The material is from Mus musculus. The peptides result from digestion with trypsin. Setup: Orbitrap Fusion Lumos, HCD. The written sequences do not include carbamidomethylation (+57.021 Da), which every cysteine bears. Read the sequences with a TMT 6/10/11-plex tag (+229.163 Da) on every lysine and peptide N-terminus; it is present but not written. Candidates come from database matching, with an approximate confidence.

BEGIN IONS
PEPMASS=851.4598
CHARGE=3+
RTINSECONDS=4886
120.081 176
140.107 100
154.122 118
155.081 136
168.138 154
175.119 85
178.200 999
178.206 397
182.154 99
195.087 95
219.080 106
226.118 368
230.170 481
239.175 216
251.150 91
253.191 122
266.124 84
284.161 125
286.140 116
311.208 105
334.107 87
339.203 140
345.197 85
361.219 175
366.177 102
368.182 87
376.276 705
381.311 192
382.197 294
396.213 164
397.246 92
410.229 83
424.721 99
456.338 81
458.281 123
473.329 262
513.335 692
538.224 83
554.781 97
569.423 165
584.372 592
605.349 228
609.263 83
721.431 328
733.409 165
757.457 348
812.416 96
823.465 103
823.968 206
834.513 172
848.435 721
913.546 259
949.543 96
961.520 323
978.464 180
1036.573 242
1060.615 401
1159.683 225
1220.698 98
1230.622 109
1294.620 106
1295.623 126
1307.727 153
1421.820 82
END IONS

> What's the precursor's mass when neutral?
That works out to 2551.358 Da: (m/z − 1.00728) × 3.

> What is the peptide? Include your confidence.
DLFQDLM[Oxidation]ADVVFGVPSVIVSR
Confidence: 0.99

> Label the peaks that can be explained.
120.081 immonium F | 175.119 y1 | 230.170 whole tag | 284.161 int. VPS | 286.140 int. ADV | 334.107 int. M[Oxidation]AD | 345.197 b1 | 361.219 y3 | 397.246 int. PSVI | 458.281 b2 | 605.349 b3 | 733.409 b4 | 757.457 y7 | 848.435 b5 | 913.546 y9 | 961.520 b6 | 1060.615 y10 | 1159.683 y11 | 1230.622 b9-CH4SO | 1294.620 b9 | 1295.623 b9 isotope

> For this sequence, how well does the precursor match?
Theoretical m/z 851.4592; mass error +0.7 ppm.

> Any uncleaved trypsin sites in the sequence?
It has none.

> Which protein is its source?
Carboxylesterase 1D (Ces1d, Q8VCT4), residues 413 to 433.